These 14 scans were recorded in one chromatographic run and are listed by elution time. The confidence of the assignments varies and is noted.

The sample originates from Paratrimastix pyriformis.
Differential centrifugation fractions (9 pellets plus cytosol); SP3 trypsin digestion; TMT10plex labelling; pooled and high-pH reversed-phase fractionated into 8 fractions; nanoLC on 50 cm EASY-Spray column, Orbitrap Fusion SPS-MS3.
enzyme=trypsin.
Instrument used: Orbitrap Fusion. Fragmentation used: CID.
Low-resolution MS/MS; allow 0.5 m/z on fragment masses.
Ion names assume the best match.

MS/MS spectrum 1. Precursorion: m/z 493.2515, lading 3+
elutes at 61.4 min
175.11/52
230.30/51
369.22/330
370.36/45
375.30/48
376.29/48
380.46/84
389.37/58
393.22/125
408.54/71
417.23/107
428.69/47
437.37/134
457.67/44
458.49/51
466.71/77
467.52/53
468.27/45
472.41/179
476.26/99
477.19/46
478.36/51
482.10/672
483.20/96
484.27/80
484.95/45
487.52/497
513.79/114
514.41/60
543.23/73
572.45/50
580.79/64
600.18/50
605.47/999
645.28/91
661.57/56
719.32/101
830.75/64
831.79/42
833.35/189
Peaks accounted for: 175.11 is y1; 369.22 is y3; 370.36 is y3 isotope; 380.46 is y6++; 393.22 is b1; 417.23 is b5++; 437.37 is y7++; 482.10 is y4; 483.20 is y4 isotope; 487.52 is prec-H2O+++; 543.23 is y9++; 605.47 is b3; 645.28 is y5; 719.32 is b4; 833.35 is b5
Matches:
1) [+229.1629]-YPN[+0.9840]NNYLGHR, probability 95%
Backbone bonds with an ion: 7 of 9
Protein: Long chain acyl-CoA synthetase 7 (PAPYR_3530, A0ABQ8UMS4)
Residues: 55-64
Stretches of unproven order: P2-N3, G8-H9

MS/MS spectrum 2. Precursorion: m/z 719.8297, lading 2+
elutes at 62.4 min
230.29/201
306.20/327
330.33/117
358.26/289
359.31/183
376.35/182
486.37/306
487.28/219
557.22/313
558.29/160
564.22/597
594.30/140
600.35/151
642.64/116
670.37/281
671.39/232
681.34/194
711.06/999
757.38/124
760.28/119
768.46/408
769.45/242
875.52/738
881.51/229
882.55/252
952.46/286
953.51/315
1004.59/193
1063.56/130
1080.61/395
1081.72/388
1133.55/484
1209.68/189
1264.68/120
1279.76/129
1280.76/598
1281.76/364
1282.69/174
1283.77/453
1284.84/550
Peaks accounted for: 306.20 is y2; 487.28 is b3; 564.22 is y4; 600.35 is b4; 711.06 is prec-H2O++; 760.28 is b5; 875.52 is b6; 952.46 is y7; 1004.59 is b7; 1080.61 is y9; 1133.55 is b8; 1264.68 is b9
Matches:
1) [+229.1629]-EGALC[+57.0215]DEQ[+0.9840]MR, probability 99%
Backbone bonds with an ion: 8 of 9
Stretches of unproven order: G2-A3

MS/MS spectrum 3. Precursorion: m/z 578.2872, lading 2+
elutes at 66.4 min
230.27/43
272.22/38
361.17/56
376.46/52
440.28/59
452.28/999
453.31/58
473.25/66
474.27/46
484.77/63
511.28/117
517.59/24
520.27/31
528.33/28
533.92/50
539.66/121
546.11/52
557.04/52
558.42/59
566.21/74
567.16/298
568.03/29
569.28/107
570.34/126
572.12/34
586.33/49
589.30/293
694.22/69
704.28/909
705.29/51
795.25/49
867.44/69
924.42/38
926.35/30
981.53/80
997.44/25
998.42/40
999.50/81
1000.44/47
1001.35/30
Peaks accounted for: 272.22 is y3-NH3; 361.17 is b1; 452.28 is y4; 453.31 is y4 isotope; 567.16 is y5; 568.03 is y5 isotope; 569.28 is prec-H2O++; 589.30 is b3; 704.28 is b4; 705.29 is b4 isotope; 795.25 is y7; 867.44 is b5; 924.42 is b6; 981.53 is b7
Matches:
1) [+229.1629]-MIN[+0.9840]DYGGR, probability 99%
Backbone bonds with an ion: 6 of 7
Protein: fructose-bisphosphate aldolase (FBA, A0SNW9)
Residues: 220-227
Stretches of unproven order: I2-N3

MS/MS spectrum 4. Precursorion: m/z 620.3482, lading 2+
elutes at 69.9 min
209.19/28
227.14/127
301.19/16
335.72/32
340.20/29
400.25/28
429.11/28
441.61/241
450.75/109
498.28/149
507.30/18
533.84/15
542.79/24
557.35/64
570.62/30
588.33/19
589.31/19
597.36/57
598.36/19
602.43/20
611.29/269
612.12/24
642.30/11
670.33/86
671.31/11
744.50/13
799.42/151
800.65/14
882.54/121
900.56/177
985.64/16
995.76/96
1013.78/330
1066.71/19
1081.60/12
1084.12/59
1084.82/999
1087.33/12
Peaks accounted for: 209.19 is y2-H2O; 227.14 is y2; 340.20 is y3; 429.11 is b2; 557.35 is b3; 611.29 is prec-H2O++; 670.33 is b4; 671.31 is b4 isotope; 799.42 is b5; 882.54 is b6-H2O; 900.56 is b6; 995.76 is b7-H2O; 1013.78 is b7; 1084.82 is b8
Matches:
1) [+229.1629]-AQQIETLAH, probability 99%
Backbone bonds with an ion: 7 of 8
Protein: Reticulon-like protein (PAPYR_1995, A0ABQ8UQI9)
Residues: 134-142
Stretches of unproven order: A1-Q2

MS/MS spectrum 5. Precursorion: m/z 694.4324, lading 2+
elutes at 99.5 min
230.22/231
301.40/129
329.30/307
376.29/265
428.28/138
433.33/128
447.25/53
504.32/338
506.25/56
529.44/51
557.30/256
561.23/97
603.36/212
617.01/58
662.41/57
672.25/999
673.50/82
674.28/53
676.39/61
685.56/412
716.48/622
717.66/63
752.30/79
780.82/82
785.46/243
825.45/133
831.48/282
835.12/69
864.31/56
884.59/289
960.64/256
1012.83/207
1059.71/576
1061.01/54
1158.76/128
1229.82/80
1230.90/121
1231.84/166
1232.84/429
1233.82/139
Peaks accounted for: 329.30 is b1; 376.29 is y1; 428.28 is b2; 504.32 is y2; 529.44 is a3; 557.30 is b3; 603.36 is y3; 672.25 is b4; 685.56 is prec-H2O++; 716.48 is y4; 717.66 is y4 isotope; 785.46 is b5; 831.48 is y5; 884.59 is b6; 960.64 is y6; 1059.71 is y7
Matches:
1) [+229.1629]-VVEN[+0.9840]LVQK[+229.1629], probability 99%
Backbone bonds with an ion: 7 of 7
Protein: Phosphoglycerate kinase (PGK, A0SNX2)
Residues: 206-213
Stretches of unproven order: none

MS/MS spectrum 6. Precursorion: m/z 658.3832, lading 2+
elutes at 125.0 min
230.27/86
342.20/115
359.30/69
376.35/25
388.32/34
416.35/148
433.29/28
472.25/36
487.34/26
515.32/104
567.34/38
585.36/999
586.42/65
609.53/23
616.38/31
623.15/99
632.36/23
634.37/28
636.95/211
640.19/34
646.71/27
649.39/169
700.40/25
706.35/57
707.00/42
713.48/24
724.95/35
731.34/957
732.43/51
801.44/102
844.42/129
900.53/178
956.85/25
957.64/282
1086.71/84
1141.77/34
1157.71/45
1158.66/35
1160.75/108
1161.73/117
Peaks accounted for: 342.20 is y3-NH3; 359.30 is y3; 388.32 is a1; 416.35 is b1; 472.25 is y4; 487.34 is a2; 515.32 is b2; 567.34 is y5-H2O; 585.36 is y5; 586.42 is y5 isotope; 616.38 is b3; 649.39 is prec-H2O++; 700.40 is y6; 713.48 is b4-H2O; 731.34 is b4; 732.43 is b4 isotope; 801.44 is y7; 844.42 is b5; 900.53 is y8; 957.64 is b6; 1141.77 is b8
Matches:
1) [+229.1629]-WVTN[+0.9840]LLPSR, probability 99%
Backbone bonds with an ion: 7 of 8
Protein: 40S ribosomal protein S15a (PAPYR_7489, A0ABQ8UJZ8)
Residues: 89-97
Stretches of unproven order: P7-S8

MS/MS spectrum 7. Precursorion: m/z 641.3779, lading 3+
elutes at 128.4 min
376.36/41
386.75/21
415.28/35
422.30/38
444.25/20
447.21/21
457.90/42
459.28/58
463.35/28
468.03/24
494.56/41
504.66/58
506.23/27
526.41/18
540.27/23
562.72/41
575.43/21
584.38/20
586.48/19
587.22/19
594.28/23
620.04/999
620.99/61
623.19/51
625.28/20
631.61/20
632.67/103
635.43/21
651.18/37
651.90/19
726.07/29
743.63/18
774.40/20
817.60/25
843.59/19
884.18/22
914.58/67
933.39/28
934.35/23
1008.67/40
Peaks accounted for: 376.36 is y1; 422.30 is b7++; 447.21 is y2; 457.90 is b8++; 540.27 is y8++; 594.28 is y3; 843.59 is b7; 914.58 is b8; 1008.67 is y7
Matches:
1) [+229.1629]-SVSGLVAAPLFGM[+15.9949]AK[+229.1629], probability 90%
Backbone bonds with an ion: 5 of 14
Protein: Narbonolide/10-deoxymethynolide synthase PikA1 (PAPYR_8948, A0ABQ8U9J5)
Residues: 4646-4660
Stretches of unproven order: S1-A7, P9-G12

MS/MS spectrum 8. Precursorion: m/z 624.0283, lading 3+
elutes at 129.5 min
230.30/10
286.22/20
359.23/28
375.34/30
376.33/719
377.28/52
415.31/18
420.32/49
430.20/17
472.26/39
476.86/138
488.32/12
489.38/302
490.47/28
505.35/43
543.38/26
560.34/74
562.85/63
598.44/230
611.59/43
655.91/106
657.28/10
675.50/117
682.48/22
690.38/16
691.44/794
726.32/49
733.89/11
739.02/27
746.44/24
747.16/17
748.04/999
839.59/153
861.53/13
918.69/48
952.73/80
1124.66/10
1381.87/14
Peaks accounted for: 359.23 is y1-NH3; 376.33 is y1; 377.28 is y1 isotope; 415.31 is b2; 420.32 is b6++; 472.26 is y2-NH3; 476.86 is b7++; 489.38 is y2; 490.47 is y2 isotope; 505.35 is b8++; 543.38 is y3-NH3; 560.34 is y3; 562.85 is b9++; 598.44 is b10++; 611.59 is b4; 655.91 is b11++; 675.50 is y4; 682.48 is b12-H2O++; 691.44 is b12++; 726.32 is b5; 739.02 is b13-H2O++; 746.44 is y5; 748.04 is b13++; 839.59 is b6; 861.53 is y6; 918.69 is y7; 952.73 is b7; 1124.66 is b9; 1381.87 is b12
Matches:
1) [+229.1629]-ANPVDILGDADAIK[+229.1629], probability 99%
Backbone bonds with an ion: 11 of 13
Protein: Acetyl-CoA synthetase (PAPYR_1269, A0ABQ8UX06)
Residues: 479-492
Stretches of unproven order: A1-N2, P3-V4

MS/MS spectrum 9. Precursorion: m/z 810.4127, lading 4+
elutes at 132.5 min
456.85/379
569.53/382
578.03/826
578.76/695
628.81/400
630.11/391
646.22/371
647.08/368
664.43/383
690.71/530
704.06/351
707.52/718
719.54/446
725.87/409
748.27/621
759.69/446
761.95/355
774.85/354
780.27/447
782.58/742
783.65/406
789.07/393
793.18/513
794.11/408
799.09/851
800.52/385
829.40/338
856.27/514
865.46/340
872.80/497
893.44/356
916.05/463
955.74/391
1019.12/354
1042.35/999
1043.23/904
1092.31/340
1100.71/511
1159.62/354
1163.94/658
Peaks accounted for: 456.85 is b6++; 630.11 is y5; 646.22 is b4; 793.18 is y6; 872.80 is y15++; 955.74 is b15++; 1042.35 is y18++; 1100.71 is y9
Matches:
1) [+229.1629]-DTVTHEGANPELWDDVAGHAVYTLLQR isolated at M+2, probability 80%

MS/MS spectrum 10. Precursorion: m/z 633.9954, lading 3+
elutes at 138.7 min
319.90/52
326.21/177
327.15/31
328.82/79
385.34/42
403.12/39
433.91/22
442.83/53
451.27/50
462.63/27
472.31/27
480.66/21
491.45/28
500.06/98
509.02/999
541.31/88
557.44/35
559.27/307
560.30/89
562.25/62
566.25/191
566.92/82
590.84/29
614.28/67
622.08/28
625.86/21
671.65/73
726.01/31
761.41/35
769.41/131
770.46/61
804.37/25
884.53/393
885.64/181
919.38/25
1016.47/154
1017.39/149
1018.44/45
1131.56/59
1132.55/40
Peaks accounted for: 433.91 is b6-H2O++; 442.83 is b6++; 451.27 is y3; 472.31 is b2; 491.45 is b7++; 500.06 is y7-H2O++ or y7-NH3++; 509.02 is y7++; 541.31 is b3-H2O; 559.27 is b3; 560.30 is b3 isotope; 566.25 is y8++; 614.28 is y4; 769.41 is b5; 770.46 is b5 isotope; 804.37 is y5; 884.53 is b6; 885.64 is b6 isotope; 919.38 is y6; 1016.47 is y7; 1131.56 is y8; 1132.55 is y8 isotope
Matches:
1) [+229.1629]-ELSPLDPDW[+3.9949]YYIR, probability 90%
Backbone bonds with an ion: 8 of 12
Protein: 40S ribosomal protein S19-1 (PAPYR_9405, A0ABQ8UC38)
Residues: 54-66
Stretches of unproven order: E1-L2, P4-L5, Y11-R13

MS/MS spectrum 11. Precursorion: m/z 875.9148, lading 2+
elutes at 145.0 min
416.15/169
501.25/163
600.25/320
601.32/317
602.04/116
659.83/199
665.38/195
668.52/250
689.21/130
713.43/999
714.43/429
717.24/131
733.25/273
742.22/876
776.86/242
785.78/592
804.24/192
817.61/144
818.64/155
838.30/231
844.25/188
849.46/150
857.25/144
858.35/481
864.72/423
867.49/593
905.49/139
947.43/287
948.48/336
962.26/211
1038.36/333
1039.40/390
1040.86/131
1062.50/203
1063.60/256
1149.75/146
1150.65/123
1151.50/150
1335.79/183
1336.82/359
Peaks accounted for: 416.15 is y3; 501.25 is b3; 600.25 is b4; 602.04 is y4; 689.21 is y5; 713.43 is b5; 714.43 is b5 isotope; 804.24 is y6; 857.25 is y7-H2O; 858.35 is b6-H2O; 947.43 is b7; 1038.36 is y8; 1062.50 is b8; 1151.50 is y9
Matches:
1) [+229.1629]-GVDVIYADSWM[+15.9949]SY, probability 99%
Backbone bonds with an ion: 7 of 12
Protein: ornithine carbamoyltransferase (PAPYR_1385, A0ABQ8UXT3)
Residues: 219-231
Stretches of unproven order: G1-D3, Y6-A7, M11-Y13

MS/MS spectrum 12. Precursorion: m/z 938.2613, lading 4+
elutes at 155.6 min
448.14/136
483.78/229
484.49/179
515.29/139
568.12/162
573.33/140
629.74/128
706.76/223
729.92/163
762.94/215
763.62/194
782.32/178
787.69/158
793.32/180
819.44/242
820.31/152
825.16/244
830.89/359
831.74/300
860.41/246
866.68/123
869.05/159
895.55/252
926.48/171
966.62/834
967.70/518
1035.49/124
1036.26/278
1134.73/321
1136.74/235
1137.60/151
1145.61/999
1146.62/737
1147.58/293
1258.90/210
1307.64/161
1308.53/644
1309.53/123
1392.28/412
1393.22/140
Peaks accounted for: 483.78 is b7++; 515.29 is b2; 573.33 is y11++; 860.41 is y8; 895.55 is b6; 966.62 is b7; 967.70 is b7 isotope; 1035.49 is y21++; 1134.73 is b9; 1136.74 is y23++; 1145.61 is y11; 1146.62 is y11 isotope; 1307.64 is y27++
Matches:
1) [+229.1629]-WVPLGLAPAPSSATTPSLATSAAILPSTPSTGTQNR isolated at M+2, probability 90%
Backbone bonds with an ion: 8 of 35
Protein: Nuclear export mediator factor NEMF (PAPYR_11165, A0ABQ8U9C9)
Residues: 308-343
Stretches of unproven order: W1-V2, P3-L6, P8-A9, P10-A13, P16-L25, P26-T28, P29-R36

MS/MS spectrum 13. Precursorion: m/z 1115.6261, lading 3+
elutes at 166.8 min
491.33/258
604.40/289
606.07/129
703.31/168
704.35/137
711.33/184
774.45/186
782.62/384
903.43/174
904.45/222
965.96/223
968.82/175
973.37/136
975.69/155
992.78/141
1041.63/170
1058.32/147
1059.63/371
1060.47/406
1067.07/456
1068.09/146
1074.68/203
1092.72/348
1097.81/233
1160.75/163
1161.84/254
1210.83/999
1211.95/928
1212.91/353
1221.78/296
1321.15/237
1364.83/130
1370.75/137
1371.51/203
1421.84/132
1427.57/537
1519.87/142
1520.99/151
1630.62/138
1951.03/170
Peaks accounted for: 491.33 is y2; 604.40 is y3; 606.07 is b12++; 703.31 is y4; 711.33 is b5 or y12++; 774.45 is y5; 782.62 is b6; 903.43 is y6; 968.82 is y17++; 1041.63 is y8-H2O; 1058.32 is y19-H2O++; 1059.63 is y8; 1067.07 is y19++; 1097.81 is b11; 1160.75 is y9; 1210.83 is b12; 1211.95 is b12 isotope; 1321.15 is b27++; 1364.83 is y11; 1421.84 is y12; 1519.87 is b15
Matches:
1) [+229.1629]-GVIVIASGGGGIPVISDEAGGFTGVEAVIDK[+229.1629] isolated at M+2, probability 99%
Backbone bonds with an ion: 14 of 30
Protein: Carbamate kinase (PAPYR_6208, A0ABQ8UFR7)
Residues: 190-220
Stretches of unproven order: G1-A6, S7-G11, P13-V14, S16-A19, G21-F22, G24-V25, D30-K31

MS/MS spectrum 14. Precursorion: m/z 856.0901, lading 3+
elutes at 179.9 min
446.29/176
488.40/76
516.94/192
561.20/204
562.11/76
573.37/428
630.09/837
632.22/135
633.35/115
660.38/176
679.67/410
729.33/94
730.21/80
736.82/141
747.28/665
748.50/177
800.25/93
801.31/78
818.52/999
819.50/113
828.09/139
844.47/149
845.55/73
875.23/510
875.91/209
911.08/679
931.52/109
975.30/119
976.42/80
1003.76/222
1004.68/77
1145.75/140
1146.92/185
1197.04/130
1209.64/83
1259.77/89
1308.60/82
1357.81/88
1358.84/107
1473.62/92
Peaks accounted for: 446.29 is y4; 488.40 is b7++; 516.94 is b8++; 561.20 is y5; 562.11 is y5 isotope; 573.37 is b9++; 630.09 is b10++; 632.22 is y6; 660.38 is b4; 679.67 is b11++; 729.33 is y7-H2O or a5; 736.82 is b12++; 747.28 is y7; 800.25 is y8-H2O or a6; 818.52 is b13++ or y8; 875.23 is b14++; 931.52 is y9; 975.30 is b7; 976.42 is b7 isotope; 1003.76 is b17++; 1145.75 is b9; 1146.92 is b20++; 1197.04 is b21++; 1209.64 is y11; 1308.60 is y12; 1357.81 is b11
Matches:
1) [+229.1629]-DEADPAFGLLVDYLADADN[+0.9840]GVR, probability 90%
Backbone bonds with an ion: 15 of 21
Protein: 26S proteasome non-ATPase regulatory subunit 2 (PAPYR_8540, A0ABQ8UAF9)
Residues: 251-272
Stretches of unproven order: D1-D4, P5-F7, N19-G20